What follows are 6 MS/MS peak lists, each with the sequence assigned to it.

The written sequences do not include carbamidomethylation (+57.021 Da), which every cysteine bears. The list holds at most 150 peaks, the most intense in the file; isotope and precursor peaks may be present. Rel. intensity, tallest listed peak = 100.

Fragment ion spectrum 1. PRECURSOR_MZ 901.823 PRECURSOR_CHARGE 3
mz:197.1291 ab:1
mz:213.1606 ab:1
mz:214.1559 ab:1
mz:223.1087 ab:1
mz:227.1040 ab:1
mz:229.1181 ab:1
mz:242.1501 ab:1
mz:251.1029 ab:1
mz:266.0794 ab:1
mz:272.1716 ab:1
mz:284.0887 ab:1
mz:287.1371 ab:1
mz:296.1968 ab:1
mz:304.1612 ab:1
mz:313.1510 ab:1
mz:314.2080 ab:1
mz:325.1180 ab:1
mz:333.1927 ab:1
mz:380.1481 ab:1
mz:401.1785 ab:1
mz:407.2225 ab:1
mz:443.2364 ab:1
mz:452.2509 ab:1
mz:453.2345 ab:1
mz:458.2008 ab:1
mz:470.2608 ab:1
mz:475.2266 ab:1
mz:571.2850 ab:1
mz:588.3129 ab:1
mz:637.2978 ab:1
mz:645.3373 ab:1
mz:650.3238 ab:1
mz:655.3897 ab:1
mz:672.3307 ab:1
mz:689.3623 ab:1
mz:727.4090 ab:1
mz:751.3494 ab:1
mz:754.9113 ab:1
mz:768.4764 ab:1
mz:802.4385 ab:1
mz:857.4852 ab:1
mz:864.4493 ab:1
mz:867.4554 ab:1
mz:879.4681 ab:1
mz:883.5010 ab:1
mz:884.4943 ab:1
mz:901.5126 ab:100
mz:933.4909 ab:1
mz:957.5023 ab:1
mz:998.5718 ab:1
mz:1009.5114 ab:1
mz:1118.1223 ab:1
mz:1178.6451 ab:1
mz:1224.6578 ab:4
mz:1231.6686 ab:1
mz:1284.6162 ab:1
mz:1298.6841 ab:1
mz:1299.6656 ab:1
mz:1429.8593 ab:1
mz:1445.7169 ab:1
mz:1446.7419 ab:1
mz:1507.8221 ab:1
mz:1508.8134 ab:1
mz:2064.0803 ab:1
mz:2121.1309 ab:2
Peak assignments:
1224.66,y11
2121.13,y21
1507.82,y14
655.39,y6
1508.81,y14 13C
214.16,a2
2064.08,y20
452.25,b4-H2O
1231.67,y24^2
242.15,b2
229.12,LD internal
453.23,b4-NH3
197.13,VP internal
470.26,b4
998.57,y9
1178.65,b12-H2O
802.44,y15-NH3^2
768.48,y7
1009.51,b10-NH3
933.49,y18^2
227.10,PE internal
Proposed peptide: QILDIGPTSTGLPSVPETELPSRPAK
Confidence in the match: 90%
PTMs: none
Formula: C119H199N31O40
Calculated monoisotopic mass: 2702.4491 Da
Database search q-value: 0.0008

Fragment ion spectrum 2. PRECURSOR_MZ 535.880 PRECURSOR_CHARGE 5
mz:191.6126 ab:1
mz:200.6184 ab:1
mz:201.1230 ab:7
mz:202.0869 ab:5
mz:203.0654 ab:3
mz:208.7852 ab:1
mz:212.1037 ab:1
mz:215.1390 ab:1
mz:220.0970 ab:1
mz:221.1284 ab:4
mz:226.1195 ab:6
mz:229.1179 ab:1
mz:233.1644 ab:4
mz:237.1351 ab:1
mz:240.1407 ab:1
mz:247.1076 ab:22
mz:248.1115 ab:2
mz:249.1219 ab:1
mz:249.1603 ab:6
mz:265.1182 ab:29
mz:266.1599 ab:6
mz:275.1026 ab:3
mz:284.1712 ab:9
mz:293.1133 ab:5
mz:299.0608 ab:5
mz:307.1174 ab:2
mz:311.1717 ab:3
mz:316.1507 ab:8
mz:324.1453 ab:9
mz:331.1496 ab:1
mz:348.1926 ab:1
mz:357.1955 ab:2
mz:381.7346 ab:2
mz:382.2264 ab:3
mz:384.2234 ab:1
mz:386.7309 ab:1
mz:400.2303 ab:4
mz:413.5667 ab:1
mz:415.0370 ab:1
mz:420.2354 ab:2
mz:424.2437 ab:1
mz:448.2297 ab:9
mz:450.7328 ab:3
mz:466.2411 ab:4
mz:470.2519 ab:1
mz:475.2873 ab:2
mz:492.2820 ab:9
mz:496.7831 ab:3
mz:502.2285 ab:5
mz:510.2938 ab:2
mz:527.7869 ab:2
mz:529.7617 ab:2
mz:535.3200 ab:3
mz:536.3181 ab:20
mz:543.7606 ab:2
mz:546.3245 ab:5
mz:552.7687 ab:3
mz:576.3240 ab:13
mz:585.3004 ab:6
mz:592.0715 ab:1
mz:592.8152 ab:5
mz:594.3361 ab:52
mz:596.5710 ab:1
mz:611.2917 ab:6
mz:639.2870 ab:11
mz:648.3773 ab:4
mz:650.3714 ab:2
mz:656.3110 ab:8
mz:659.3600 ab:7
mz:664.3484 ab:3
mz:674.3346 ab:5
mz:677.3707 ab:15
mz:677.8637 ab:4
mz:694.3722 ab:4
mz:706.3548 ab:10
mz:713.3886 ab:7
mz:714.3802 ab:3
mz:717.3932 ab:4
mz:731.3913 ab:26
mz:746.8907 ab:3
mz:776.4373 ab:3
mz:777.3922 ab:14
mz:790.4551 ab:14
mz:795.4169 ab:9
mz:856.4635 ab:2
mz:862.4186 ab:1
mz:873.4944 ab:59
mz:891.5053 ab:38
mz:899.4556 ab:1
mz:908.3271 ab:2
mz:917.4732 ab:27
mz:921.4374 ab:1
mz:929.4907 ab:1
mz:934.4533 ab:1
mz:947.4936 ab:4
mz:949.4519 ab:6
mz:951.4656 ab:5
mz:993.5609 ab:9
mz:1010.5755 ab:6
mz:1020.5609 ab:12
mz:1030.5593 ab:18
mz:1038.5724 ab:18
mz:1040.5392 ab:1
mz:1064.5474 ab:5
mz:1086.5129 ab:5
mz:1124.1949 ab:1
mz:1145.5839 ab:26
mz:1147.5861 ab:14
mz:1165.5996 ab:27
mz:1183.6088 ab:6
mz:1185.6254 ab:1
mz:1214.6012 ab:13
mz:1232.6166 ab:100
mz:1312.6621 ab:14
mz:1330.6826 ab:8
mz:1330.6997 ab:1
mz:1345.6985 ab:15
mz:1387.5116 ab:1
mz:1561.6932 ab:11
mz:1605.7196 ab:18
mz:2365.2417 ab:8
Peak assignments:
1232.62,y10
594.34,y5
265.12,a2
917.47,y7
1165.60,b10-H2O
1145.58,y9
731.39,y6
1030.56,y8
1345.70,y11
677.37,PQRPPT internal
1312.66,b11-H2O
576.32,PQRPP internal
1214.60,y10-H2O
324.15,WH internal
284.17,y2
448.23,HPNV internal
656.31,b5-H2O
1330.68,b11
316.15,ISD internal
2365.24,y20-H2O
201.12,IS internal
266.16,y2-H2O
1183.61,b10
226.12,PQ internal
293.11,b2
1064.55,b9-H2O
502.23,SDIW internal
951.47,b8-H2O
221.13,TF-CO internal
664.35,y11-H2O^2
746.89,y12^2
275.10,b2-H2O
203.07,SD internal
311.17,PNV internal
510.29,PPTLT internal
212.10,PN internal
348.19,FIS internal
249.12,TF internal
215.14,TL internal
229.12,DI internal
237.14,VH internal
Proposed peptide: EYPQRPPTLTFISDIWHPNVHK
Confidence in the match: 99%
PTMs: none
Formula: C125H183N33O33
Calculated monoisotopic mass: 2674.3656 Da
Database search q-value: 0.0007

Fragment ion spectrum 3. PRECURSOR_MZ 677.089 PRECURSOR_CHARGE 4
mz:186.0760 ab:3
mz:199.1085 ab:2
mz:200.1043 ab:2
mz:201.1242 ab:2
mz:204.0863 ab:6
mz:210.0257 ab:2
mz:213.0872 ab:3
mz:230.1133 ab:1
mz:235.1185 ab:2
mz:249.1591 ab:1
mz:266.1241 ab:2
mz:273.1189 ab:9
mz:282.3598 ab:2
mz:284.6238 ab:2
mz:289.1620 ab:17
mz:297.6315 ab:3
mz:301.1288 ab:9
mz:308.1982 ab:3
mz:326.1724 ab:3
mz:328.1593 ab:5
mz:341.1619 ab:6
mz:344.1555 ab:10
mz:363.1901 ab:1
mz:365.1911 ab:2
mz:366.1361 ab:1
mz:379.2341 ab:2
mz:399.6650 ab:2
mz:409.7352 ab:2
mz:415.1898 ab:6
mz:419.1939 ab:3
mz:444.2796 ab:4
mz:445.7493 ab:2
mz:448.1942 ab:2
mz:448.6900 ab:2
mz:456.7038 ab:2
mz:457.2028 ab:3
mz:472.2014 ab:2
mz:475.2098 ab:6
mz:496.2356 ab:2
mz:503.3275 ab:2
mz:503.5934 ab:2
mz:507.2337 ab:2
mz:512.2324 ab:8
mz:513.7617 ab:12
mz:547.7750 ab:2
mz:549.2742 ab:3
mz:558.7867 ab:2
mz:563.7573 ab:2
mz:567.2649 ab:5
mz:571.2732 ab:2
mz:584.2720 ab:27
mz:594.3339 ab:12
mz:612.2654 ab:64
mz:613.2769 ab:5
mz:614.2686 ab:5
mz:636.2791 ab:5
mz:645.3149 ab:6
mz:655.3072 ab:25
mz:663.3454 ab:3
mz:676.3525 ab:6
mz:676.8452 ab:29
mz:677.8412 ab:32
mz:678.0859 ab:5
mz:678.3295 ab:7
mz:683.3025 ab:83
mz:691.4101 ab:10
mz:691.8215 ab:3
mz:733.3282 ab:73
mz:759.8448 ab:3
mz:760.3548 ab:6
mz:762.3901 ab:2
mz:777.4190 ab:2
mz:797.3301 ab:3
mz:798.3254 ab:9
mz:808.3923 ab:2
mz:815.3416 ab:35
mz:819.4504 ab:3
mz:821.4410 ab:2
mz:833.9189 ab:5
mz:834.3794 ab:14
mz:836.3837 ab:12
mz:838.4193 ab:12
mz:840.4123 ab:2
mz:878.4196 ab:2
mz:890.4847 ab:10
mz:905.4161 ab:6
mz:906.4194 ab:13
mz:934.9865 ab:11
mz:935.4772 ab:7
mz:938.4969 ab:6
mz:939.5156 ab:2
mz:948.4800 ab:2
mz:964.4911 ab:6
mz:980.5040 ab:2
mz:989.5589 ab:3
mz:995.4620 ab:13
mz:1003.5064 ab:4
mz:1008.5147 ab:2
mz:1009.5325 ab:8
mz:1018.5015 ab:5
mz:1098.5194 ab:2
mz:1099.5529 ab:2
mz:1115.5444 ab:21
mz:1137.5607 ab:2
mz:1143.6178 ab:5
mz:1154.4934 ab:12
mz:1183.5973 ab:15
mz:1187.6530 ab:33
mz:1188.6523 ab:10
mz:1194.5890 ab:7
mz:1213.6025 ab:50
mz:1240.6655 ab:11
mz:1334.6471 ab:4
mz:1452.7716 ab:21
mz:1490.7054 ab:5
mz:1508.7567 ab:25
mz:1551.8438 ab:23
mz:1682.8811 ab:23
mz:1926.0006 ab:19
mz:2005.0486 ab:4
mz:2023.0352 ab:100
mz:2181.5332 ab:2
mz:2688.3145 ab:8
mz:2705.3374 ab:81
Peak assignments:
2023.04,y19
683.30,b6
2705.34,precursor
612.27,b5
1187.65,y11
584.27,a5
655.31,a6
1551.84,y15
1682.88,y16
1452.77,y14
1926.00,y18
1154.49,b10
594.33,y11^2
934.99,y17^2
890.48,y8
1188.65,y11 13C
512.23,b9^2
475.21,b4
341.16,PGW internal
1003.51,y19-NH3^2
2005.05,y19-H2O
989.56,y9
419.19,b8^2
297.63,b5-H2O^2
457.20,b4-H2O
759.84,b14^2
819.45,y7
365.19,VGAH internal
472.20,PGWM internal
503.33,y4
571.27,PGWMV internal
266.12,GAH internal
445.75,y8^2
Proposed peptide: RCGTHAPGWMVGAHPTVAQGMVTRK
Confidence in the match: 99%
PTMs: only the fixed ones
Formula: C115H185N39O31S3
Calculated monoisotopic mass: 2704.3261 Da
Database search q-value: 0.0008

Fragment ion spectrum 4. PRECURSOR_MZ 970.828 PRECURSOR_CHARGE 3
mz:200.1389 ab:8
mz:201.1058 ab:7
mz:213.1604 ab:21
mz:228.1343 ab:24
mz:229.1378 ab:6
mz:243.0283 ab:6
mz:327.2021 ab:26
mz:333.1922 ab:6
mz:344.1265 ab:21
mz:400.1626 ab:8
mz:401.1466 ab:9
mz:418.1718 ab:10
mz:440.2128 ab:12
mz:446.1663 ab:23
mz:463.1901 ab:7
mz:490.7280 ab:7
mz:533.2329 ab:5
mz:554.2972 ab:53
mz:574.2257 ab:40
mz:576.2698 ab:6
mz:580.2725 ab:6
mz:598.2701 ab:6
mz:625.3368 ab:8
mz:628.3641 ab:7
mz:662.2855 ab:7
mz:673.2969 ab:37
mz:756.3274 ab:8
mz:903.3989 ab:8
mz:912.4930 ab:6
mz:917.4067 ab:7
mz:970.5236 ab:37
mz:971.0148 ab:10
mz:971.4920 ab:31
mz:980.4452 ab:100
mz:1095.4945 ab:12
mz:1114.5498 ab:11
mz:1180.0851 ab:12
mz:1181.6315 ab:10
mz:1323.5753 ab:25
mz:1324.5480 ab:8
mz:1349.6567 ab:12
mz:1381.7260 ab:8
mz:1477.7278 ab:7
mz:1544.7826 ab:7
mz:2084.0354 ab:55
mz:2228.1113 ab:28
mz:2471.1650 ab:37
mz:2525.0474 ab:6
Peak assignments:
2084.04,y18
554.30,y4
2471.17,y22
2228.11,y20
327.20,b3
213.16,b2
1349.66,y24^2
440.21,y3-NH3
1114.55,y20^2
625.34,y5
Proposed peptide: VINLNEGSPYETLHAYISNAVAPYFK
Confidence in the match: 90%
PTMs: none
Formula: C135H200N32O40
Calculated monoisotopic mass: 2909.4600 Da
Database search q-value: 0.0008

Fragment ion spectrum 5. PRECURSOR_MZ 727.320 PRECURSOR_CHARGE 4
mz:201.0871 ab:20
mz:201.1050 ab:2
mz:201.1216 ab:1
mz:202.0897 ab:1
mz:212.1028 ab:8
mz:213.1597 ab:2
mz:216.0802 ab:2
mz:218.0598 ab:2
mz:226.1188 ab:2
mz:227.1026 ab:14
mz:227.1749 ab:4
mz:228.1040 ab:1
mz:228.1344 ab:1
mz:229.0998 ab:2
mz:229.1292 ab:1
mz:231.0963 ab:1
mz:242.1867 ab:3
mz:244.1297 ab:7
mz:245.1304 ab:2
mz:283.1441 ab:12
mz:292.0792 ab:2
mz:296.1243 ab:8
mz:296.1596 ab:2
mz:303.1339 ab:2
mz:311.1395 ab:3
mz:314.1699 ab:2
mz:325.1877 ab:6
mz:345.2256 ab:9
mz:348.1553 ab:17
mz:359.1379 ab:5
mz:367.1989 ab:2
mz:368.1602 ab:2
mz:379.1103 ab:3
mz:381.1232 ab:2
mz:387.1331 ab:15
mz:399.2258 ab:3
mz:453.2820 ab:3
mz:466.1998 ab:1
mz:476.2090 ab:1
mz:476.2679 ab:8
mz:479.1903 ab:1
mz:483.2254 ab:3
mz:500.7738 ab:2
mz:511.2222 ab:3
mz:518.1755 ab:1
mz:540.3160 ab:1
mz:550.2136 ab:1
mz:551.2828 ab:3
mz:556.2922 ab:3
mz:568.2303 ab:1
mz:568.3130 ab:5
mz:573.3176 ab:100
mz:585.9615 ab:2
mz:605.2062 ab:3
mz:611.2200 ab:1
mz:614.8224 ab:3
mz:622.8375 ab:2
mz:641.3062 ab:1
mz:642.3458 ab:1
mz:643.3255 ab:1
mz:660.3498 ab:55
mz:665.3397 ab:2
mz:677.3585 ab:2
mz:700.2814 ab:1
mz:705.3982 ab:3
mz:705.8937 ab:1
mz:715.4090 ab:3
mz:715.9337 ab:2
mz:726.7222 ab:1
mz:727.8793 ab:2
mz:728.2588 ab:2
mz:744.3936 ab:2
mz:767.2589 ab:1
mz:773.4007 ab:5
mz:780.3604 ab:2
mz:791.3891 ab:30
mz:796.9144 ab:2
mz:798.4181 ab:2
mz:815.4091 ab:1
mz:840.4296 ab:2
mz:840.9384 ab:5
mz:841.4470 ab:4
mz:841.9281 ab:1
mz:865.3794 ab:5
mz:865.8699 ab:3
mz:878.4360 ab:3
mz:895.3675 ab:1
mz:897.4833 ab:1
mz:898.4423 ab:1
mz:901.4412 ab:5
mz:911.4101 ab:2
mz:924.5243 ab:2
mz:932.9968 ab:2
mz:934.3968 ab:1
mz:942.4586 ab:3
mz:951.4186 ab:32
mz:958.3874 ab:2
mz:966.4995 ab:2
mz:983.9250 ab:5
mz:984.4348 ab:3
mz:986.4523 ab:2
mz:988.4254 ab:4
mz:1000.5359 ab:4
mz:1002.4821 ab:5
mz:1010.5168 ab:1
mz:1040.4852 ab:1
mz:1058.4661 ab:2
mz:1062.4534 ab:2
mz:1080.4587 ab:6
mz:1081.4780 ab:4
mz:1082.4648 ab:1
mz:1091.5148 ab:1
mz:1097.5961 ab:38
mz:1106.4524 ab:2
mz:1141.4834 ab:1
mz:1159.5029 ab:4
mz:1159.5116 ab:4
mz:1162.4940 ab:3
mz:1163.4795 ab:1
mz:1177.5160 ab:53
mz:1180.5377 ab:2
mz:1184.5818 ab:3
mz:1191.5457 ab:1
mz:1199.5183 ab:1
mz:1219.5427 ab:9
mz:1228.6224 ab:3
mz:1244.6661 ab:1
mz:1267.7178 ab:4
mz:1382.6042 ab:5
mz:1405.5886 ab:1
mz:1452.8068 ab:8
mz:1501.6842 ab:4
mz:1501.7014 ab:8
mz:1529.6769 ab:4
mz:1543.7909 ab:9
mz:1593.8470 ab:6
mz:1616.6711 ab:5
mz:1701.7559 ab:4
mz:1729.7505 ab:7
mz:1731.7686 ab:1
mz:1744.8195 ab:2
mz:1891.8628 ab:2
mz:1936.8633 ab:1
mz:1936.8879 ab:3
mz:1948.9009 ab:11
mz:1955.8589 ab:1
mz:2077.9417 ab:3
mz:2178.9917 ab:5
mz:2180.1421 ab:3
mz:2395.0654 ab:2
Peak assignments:
573.32,y5
660.35,y6
1177.52,y10
951.42,y8
791.39,y7
201.09,b2
348.16,b3
387.13,PEC internal
227.10,PE internal
283.14,FY-CO internal
1948.90,y17
345.23,y3
212.10,PN internal
1501.70,y13
476.27,y4
1729.75,b15
244.13,DK internal
325.19,PNI internal
1080.46,y9
865.38,b15^2
1616.67,b14
2178.99,y19
1159.50,y10-H2O
1081.48,y19-NH3^2
1701.76,a15
2077.94,y18
453.28,KPNI internal
556.29,y5-NH3
311.14,FY internal
605.21,PECMS internal
483.23,a4
379.11,CMS internal
511.22,b4
551.28,PNIPE internal
1744.82,y15
1062.45,y9-H2O
201.11,PM-CO internal
292.08,CM internal
368.16,FYG internal
245.13,DK internal 13C
229.10,PM internal
381.12,YGC internal
218.06,GC internal
1891.86,y16
231.10,TE internal
518.18,PECM internal
228.13,NI internal
643.33,y6-NH3
642.35,y6-H2O
1405.59,b12
1955.86,b17
476.21,y8^2
228.10,PE internal 13C
934.40,y8-NH3
202.09,b2 13C
815.41,y14^2
Proposed peptide: AEFYGCTEGFDKPNIPECMSPMGLR
Confidence in the match: 99%
PTMs: only the fixed ones
Formula: C125H188N32O40S4
Calculated monoisotopic mass: 2905.2543 Da
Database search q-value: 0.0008

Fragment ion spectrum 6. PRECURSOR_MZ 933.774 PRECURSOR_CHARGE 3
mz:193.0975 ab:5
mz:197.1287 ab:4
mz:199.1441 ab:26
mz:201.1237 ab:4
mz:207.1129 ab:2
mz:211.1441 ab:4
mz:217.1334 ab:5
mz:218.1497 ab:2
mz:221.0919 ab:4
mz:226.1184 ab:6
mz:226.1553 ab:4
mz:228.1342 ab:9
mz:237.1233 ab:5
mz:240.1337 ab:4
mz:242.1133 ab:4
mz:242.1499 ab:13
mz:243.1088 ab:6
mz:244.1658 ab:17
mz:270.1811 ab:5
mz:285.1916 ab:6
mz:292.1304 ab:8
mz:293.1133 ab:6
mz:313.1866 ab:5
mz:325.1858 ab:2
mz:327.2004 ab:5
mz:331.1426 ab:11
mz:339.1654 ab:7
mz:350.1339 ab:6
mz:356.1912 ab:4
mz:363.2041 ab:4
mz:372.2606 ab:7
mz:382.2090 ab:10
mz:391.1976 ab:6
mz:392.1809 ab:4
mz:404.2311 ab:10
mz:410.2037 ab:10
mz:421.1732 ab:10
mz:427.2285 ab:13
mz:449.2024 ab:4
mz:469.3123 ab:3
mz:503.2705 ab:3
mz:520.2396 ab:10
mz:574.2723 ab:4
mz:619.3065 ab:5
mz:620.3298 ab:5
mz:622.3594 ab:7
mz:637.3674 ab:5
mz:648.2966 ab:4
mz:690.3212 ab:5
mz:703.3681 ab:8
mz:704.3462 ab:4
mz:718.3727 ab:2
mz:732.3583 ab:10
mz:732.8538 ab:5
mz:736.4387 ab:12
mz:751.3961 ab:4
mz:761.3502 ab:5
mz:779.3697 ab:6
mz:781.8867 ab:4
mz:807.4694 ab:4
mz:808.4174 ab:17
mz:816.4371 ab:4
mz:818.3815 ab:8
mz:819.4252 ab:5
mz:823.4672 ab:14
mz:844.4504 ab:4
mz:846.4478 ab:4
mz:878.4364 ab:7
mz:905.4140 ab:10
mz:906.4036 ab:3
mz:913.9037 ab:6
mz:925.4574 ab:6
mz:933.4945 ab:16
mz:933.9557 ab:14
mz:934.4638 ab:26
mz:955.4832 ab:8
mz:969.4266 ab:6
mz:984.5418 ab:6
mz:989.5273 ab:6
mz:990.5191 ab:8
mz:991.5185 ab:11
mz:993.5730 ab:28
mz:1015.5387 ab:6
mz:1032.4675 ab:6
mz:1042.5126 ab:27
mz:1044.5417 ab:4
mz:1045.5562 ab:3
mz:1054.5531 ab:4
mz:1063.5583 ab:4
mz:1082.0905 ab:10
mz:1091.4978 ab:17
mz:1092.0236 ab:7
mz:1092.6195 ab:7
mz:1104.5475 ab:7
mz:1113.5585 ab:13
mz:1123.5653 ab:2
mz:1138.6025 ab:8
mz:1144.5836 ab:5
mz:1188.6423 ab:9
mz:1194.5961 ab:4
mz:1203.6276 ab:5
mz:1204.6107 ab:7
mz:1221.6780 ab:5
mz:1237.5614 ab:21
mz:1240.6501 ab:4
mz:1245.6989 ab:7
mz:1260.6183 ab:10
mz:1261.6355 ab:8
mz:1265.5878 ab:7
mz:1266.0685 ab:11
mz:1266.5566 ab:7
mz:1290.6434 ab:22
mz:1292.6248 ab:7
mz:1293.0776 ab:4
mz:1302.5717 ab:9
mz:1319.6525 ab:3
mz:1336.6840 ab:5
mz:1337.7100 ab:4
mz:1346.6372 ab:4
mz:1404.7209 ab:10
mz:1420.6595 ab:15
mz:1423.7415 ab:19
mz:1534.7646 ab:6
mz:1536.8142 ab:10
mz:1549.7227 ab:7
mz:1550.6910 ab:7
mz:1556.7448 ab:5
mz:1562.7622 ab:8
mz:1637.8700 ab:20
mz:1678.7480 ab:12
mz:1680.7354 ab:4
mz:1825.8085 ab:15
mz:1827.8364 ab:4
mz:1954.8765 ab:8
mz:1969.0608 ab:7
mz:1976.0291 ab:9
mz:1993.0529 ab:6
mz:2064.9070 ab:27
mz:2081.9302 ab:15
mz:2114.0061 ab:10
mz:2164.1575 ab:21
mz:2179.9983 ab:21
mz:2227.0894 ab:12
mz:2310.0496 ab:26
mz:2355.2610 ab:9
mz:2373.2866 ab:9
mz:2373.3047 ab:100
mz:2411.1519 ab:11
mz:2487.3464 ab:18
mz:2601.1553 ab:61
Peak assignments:
2601.16,y22
1042.51,y9
2064.91,y17-NH3
2310.05,y19
199.14,b2
244.17,y2
808.42,y7
1420.66,y12
2081.93,y17
1825.81,y15
1113.56,y10
1678.75,y14
421.17,AGYE internal
520.24,YEVQ internal
1260.62,y11
228.13,VAG internal
955.48,y8
292.13,AGY internal
1549.72,y13
1104.55,b10-NH3
622.36,y5
372.26,y3
1265.59,y21^2
391.20,VAGY internal
1032.47,y17-H2O^2
350.13,GYE internal
619.31,b6
327.20,b4
270.18,b3
392.18,YEV internal
846.45,b8
751.40,y6
449.20,GYEV internal
226.16,y2-H2O
356.19,VQQ internal
718.37,b7
Proposed peptide: VVAGYEVQQFEECFASFGESYKPK
Confidence in the match: 99%
PTMs: only the fixed ones
Formula: C128H183N29O40S
Calculated monoisotopic mass: 2798.2898 Da
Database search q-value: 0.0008

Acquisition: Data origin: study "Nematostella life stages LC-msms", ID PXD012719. Biological source: Nematostella vectensis. Protein digestion was performed with trypsin. Acquisition was done on Q Exactive. Multiply charged fragments may be listed at their singly charged m/z, since the data were charge-deconvoluted.